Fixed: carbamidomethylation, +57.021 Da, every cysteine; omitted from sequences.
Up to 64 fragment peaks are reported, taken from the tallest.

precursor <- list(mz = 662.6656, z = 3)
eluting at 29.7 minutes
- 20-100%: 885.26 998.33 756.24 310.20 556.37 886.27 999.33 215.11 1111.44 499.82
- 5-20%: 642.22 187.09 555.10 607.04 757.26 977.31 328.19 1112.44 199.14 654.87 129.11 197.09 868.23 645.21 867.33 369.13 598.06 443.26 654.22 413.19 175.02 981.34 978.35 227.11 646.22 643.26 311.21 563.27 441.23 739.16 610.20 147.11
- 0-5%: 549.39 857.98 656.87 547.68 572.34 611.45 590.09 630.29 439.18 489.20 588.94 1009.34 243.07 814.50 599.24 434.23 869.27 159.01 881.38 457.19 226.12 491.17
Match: SALSHAVTNKPDSDESSLK [90%]
Modifications: none; Molecular formula: C82H136N24O33; Calculated monoisotopic mass: 1984.9702 Da; Protein match: Poly [ADP-ribose] polymerase (A0A913YTP7); Residues whose order the peaks leave open: S1-A2, H5-N9, P11-D12, S16-L18
Identified fragments:
* 129.11 = y1-H2O
* 147.11 = y1
* 159.01 = b2
* 434.23 = y4
* 489.20 = y9²⁺
* 563.27 = y5
* 611.45 = b12²⁺
* 654.87 = b13²⁺
* 814.50 = y15²⁺
* 857.98 = y16²⁺
* 881.38 = b9
* 977.31 = y9
* 978.35 = y9 13C

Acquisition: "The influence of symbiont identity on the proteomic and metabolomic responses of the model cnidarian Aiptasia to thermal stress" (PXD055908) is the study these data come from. Derived from Exaiptasia diaphana. The study asks how the identity of the dinoflagellate symbiont (native Breviolum minutum versus non-native Symbiodinium microadriaticum or Durusdinium trenchii) shapes the host proteome and metabolome response of the anemone Aiptasia to heat stress. Inoculated anemones were kept at control temperature or ramped to 32 °C, with 5 replicate jars per symbiont and temperature, and the host fraction was analysed. Recorded for this sample: material: host tissue fraction (symbionts removed). Proteolysis was carried out with trypsin. Mass spectrometer: Orbitrap Fusion Lumos. Fragmentation method: HCD. Fragments were measured at unit resolution, so match them within 0.5 m/z.